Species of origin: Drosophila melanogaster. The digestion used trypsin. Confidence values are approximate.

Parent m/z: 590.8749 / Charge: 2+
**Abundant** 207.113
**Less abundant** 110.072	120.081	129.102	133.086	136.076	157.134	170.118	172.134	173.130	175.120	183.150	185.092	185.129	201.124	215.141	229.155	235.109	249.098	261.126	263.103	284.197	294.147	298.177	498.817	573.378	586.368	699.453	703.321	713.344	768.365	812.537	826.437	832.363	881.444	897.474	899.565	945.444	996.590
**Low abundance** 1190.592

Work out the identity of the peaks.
[(157.134, "a2"), (175.120, "y1"), (185.129, "b2"), (284.197, "internal ALV"), (298.177, "internal PSL"), (498.817, "y9++"), (586.368, "y5"), (699.453, "y6"), (812.537, "y7"), (899.565, "y8")]

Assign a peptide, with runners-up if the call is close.
LAPSLLQALVR [99%]